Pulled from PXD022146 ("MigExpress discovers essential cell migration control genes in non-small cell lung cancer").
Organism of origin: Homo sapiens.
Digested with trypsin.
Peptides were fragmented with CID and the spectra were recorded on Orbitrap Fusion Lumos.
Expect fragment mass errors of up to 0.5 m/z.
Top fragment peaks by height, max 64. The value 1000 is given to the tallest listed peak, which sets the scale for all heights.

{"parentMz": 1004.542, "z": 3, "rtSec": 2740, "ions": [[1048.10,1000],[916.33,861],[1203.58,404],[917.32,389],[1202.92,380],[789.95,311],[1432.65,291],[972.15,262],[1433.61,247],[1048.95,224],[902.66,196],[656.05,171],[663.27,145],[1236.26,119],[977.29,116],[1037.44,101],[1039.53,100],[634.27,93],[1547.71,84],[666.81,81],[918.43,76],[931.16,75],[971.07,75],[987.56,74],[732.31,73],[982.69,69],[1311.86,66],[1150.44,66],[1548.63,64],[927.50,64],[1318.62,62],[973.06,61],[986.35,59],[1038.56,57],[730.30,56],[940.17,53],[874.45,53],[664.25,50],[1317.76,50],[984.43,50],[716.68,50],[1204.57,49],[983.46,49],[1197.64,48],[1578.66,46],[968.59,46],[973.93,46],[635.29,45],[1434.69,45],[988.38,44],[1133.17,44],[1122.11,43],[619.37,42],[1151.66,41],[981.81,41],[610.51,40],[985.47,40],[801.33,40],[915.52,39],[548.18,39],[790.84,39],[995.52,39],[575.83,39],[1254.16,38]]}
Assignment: [+229.1629]-AGMAAVADPHSLLDPNAIYQELQK[+229.1629] picked at isotope +1
Assignment confidence: very likely
PTMs: a TMT 6/10/11-plex tag on the N-terminus and a TMT 6/10/11-plex tag on K24
Formula: C128[13C]8H218N32[15N]2O40S
Theoretical neutral mass: 3009.5999 Da
Backbone bonds with an ion: 10 of 23
Protein match: Long-chain fatty acid transport protein 1 (SLC27A1, Q6PCB7)
Protein's organism: Homo sapiens
Measured neutral mass: 3010.604 Da (M+1 peak)
Order taken from the database: A1-V6, P9-S11, P15-I18, Q20-E21, Q23-K24
What each peak is: 619.37 = b11^2; 666.81 = y15^3 or b12-H2O^2; 730.30 = b6; 732.31 = b13^2; 789.95 = b14^2; 801.33 = b7; 874.45 = y5; 916.33 = b8; 917.32 = b8 13C; 987.56 = b18^2; 1037.44 = y6; 1038.56 = y6 13C; 1039.53 = y16-NH3^2 or y16-H2O^2; 1048.10 = y16^2; 1197.64 = b21^2; 1203.58 = y8-H2O; 1254.16 = b22^2; 1432.65 = y10; 1433.61 = y10 13C; 1547.71 = y11; 1548.63 = y11 13C; 1578.66 = b14